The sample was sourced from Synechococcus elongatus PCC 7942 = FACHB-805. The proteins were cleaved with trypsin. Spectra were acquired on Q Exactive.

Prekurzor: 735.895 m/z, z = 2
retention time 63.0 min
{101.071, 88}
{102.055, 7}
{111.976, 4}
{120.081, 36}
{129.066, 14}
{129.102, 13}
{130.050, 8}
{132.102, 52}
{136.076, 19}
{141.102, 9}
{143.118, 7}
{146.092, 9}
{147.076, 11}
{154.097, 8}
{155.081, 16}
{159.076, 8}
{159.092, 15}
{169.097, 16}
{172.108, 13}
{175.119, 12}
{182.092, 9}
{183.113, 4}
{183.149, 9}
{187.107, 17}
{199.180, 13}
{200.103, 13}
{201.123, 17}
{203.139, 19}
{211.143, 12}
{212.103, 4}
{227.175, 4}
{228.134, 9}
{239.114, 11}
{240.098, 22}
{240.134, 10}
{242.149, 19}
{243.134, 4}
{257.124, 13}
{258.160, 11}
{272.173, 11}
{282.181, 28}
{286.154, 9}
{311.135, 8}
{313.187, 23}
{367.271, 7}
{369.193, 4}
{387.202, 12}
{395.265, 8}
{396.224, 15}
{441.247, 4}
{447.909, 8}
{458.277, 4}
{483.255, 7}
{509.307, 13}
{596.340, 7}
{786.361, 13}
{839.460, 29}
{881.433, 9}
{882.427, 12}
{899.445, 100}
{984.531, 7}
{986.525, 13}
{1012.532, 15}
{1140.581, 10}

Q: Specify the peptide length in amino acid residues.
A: 14 residues in total.

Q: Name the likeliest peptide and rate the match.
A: {"LPALNSTSDLQQAL": 0.99}

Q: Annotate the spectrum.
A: y1+ 132.10, y2+ 203.14, b2+ 211.14, b3+ 282.18, b4+ 395.27, b5+ 509.31, b6+ 596.34, b9+ 899.45, b10+ 1012.53, b11+ 1140.58, y3-H2O+ 313.19, y4-H2O+ 441.25, b9-H2O+ 881.43, b9-NH3+ 882.43, a2+ 183.15, a4+ 367.27, a10+ 984.53, PALN internal 396.22, PALNS internal 483.26, imm. Q 101.07

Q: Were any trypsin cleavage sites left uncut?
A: No missed cleavages.